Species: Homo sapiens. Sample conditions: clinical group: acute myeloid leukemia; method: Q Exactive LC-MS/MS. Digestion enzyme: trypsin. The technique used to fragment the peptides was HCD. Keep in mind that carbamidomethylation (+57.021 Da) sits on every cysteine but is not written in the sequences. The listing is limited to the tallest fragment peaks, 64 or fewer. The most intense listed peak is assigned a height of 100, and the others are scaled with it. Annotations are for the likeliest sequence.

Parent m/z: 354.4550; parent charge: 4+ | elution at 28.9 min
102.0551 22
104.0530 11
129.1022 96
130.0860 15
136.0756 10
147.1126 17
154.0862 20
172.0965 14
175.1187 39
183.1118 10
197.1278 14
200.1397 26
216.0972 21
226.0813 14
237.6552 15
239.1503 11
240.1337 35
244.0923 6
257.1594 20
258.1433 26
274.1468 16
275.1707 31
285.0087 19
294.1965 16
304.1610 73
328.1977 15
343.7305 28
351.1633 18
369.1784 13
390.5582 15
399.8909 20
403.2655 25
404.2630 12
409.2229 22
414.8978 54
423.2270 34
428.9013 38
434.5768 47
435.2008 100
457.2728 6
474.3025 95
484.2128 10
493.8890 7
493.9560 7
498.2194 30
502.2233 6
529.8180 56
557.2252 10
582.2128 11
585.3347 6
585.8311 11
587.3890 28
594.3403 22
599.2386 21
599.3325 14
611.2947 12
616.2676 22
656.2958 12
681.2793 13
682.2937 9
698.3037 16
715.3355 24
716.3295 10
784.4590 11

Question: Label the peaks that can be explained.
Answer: Imm-E 102.06; y1-18 129.10; y1-17 130.09; y1 147.11; a2 200.14; y4^2 237.66; y2-18 257.16; y2-17 258.14; y2 275.17; y5^2 294.20; internal-AKQ 328.20; y6^2 343.73; y3 403.27; y11^3 434.58; y4-17 457.27; y4 474.30; internal-ETRD 502.22; y9^2 529.82; y10-18^2 585.33; y10-17^2 585.83; y5 587.39; y10^2 594.34; y7-17 784.46

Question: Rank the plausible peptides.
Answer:
  INETRDVLAKQK (0.99)